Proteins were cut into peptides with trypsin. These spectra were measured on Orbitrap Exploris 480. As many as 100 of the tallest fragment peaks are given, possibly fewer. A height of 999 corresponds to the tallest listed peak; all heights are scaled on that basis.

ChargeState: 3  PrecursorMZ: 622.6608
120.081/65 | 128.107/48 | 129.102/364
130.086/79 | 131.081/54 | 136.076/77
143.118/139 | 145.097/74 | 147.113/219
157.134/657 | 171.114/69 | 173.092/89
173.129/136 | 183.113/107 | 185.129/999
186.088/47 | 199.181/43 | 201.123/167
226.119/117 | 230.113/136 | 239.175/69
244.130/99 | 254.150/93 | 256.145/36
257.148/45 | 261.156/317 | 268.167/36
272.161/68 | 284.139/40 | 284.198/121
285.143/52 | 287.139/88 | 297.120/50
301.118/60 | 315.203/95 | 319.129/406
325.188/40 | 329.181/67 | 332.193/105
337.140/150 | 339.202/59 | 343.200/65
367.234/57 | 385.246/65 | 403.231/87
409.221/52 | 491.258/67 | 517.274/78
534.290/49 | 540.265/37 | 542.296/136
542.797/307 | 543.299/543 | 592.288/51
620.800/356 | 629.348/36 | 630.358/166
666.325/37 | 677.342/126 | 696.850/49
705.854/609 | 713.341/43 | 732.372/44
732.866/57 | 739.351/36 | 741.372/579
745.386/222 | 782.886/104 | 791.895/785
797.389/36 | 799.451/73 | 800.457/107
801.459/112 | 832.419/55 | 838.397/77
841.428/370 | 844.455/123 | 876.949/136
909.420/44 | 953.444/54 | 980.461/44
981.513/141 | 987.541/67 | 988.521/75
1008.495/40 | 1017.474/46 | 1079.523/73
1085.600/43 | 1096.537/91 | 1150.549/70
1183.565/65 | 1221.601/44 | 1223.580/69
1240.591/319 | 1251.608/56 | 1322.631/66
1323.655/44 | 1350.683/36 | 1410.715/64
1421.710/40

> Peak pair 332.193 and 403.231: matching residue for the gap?
A residue mass of 71.037, that of alanine (A), matches the observed gap of 71.038.

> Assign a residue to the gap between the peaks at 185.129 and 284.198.
For a gap of 99.069, the match is valine (V), with residue mass 99.068.

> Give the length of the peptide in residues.
The peptide has 19 residues.

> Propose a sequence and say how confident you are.
LAVTAGIGSDHVDLNAANK
Conf.: 0.99

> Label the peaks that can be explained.
185.129 [b(2)] | 791.895 [y(16)++] | 157.134 [a(2)] | 705.854 [y(14)++] | 741.372 [y(15)++] | 841.428 [y(17)++] | 129.102 [y(1)-H2O] | 620.800 [y(12)++] | 1240.591 [y(12)] | 261.156 [y(2)] | 745.386 [y(7)] | 147.113 [y(1)] | 201.123 [VT internal] | 630.358 [y(6)] | 981.513 [y(9)] | 143.118 [AV-CO internal] | 230.113 [TAG internal] | 173.129 [VT-CO internal] | 876.949 [y(18)++] | 677.342 [y(13)++] | 844.455 [y(8)] | 284.198 [b(3)] | 183.113 [VT-H2O internal] | 332.193 [y(3)] | 782.886 [y(16)-H2O++] | 244.130 [y(2)-NH3] | 254.150 [AVT-H2O internal] | 1096.537 [y(10)] | 173.092 [TA internal] | 403.231 [y(4)] | 130.086 [y(1)-NH3] | 517.274 [y(5)] | 145.097 [TA-CO internal] | 1079.523 [y(10)-NH3] | 171.114 [AV internal] | 272.161 [AVT internal] | 491.258 [y(9)++] | 329.181 [VTAG internal] | 343.200 [AVTA internal] | 1183.565 [y(11)] | 385.246 [b(4)] | 367.234 [b(4)-H2O] | 732.866 [y(15)-NH3++] | 832.419 [y(17)-H2O++] | 131.081 [y(2)++] | 592.288 [y(11)++] | 696.850 [y(14)-H2O++] | 186.088 [NA internal] | 732.372 [b(15)++] | 540.265 [y(10)-NH3++]

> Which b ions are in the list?
b2, b3, b4 and b15.

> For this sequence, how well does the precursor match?
Using the theoretical m/z of 622.6620, one obtains an error of -2.0 ppm.